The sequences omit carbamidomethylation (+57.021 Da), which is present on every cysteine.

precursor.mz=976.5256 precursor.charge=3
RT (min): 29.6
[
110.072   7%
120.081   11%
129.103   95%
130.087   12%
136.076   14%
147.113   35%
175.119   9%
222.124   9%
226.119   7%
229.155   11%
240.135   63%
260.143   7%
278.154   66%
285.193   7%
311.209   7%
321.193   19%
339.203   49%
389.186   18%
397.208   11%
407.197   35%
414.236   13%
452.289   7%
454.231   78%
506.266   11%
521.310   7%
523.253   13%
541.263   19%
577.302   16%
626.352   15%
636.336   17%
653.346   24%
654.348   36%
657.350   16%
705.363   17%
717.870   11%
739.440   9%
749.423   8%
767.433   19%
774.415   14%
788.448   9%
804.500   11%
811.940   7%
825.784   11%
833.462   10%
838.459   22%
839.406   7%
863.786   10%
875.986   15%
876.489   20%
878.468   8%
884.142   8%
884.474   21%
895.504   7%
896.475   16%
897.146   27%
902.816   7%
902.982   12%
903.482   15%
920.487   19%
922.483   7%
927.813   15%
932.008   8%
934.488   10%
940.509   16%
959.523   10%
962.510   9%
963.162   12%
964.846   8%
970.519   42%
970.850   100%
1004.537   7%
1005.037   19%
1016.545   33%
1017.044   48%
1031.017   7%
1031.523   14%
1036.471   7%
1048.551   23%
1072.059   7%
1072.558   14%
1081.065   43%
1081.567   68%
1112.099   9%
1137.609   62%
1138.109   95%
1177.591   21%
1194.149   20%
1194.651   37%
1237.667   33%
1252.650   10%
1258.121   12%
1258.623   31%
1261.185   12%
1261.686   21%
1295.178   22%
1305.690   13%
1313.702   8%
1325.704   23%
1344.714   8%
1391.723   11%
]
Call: [Gln->pyro-Glu]-QKVDSLLENLEKIEKEQSKQAVEMK - 0.99
Modifications: cyclisation to pyroglutamate on the N-terminus | Elemental formula: C126H215N33O44S | Calculated mass: 2926.5321 Da | Explained intensity: 81% | Source protein: Heterogeneous nuclear ribonucleoproteins C1/C2 (HNRNPC, P07910) | Protein positions: 205-229 | Species: Homo sapiens | Measured neutral mass: 2926.555 Da
Explained peaks: y1-H2O (129.103); y1-NH3 (130.087); y1 (147.113); b2-H2O (222.124); b2 (240.135); y2-H2O (260.143); y2 (278.154); a3 (311.209); b3-H2O (321.193); b3 (339.203); y3-H2O (389.186); y3 (407.197); b4 (454.231); y4 (506.266); b5-H2O (523.253); b5 (541.263); y5 (577.302); a6 (626.352); b6-H2O (636.336); y11^2 (653.346); b6 (654.348); y6 (705.363); y12^2 (717.870); a7 (739.440); b7-H2O (749.423); b7 (767.433); y13^2 (774.415); b14^2 (811.940); y7 (833.462); y14^2 (838.459); y22^3 (863.786); b15^2 (875.986); b15^2 13C (876.489); b8-H2O (878.468); b8 (896.475); y15^2 (902.982); y15^2 13C (903.482); y8 (920.487); b16^2 (940.509); y16^2 (959.523); precursor-H2O^3 (970.519); precursor-NH3^3 (970.850); b17^2 (1004.537); y17^2 (1016.545); y17^2 13C (1017.044); y9-NH3 (1031.523); y9 (1048.551); y18-H2O^2 (1072.059); y18-NH3^2 (1072.558); y18^2 (1081.065); y18^2 13C (1081.567); b19^2 (1112.099); y19^2 (1137.609); y19^2 13C (1138.109); y10 (1177.591); y20^2 (1194.149); y20^2 13C (1194.651); y21^2 (1237.667); b11 (1252.650); b22^2 (1261.185); b22^2 13C (1261.686); y22^2 (1295.178); y11 (1305.690); b23^2 (1325.704); y23^2 (1344.714)

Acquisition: Sample origin: Homo sapiens. Conditions of this sample: clinical group: histologically normal; time: fetal; material: ovary; extract: basic reversed-phase peptide fractionation; method: basic reversed-phase fractionation, LTQ Orbitrap Velos; fraction: 25. The protease used was trypsin. Fragmentation method: HCD.